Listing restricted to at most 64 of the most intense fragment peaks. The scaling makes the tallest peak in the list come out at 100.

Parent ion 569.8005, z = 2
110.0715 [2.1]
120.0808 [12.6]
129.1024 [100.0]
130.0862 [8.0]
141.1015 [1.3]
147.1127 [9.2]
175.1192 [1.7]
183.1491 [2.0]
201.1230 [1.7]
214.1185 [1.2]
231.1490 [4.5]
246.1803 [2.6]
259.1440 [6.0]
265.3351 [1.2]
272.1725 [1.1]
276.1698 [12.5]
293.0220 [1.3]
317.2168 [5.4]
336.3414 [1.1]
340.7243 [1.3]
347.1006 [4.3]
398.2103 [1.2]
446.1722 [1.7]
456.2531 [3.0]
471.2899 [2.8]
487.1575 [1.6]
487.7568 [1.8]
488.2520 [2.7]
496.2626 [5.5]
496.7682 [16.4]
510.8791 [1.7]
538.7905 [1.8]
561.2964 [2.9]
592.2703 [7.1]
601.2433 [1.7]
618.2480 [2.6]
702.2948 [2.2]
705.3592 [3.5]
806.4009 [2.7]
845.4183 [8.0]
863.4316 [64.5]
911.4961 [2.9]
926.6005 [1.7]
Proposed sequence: FKGTIC(cam)DAVK, probability 99%
Modified residues: carbamidomethylation on C6
Formula: C50H83N13O15S
Monoisotopic mass: 1137.5852 Da
Precursor error: +1.1 ppm
Share of listed intensity explained: 79%
Backbone bonds with an ion: 8 of 9
Precursor neutral mass: 1137.586 Da
Ions assigned:
120.08,Imm-F
129.10,y1-H2O
130.09,y1-NH3
147.11,y1
246.18,y2
259.14,b2-NH3
276.17,b2
317.22,y3
347.10,int(C(cam)DA)
446.17,int(C(cam)DAV)
487.76,y9-NH3^2
496.26,y9^2
592.27,y5
705.36,y6
806.40,y7
845.42,y8-H2O
863.43,y8

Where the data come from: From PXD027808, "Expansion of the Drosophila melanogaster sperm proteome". Organism(s): Drosophila melanogaster. Experimental condition: strain: w1118; material: sperm from seminal vesicles; time: 7 days old; medium: cornmeal medium. Protease for the digest: trypsin. Spectrometer: Q Exactive.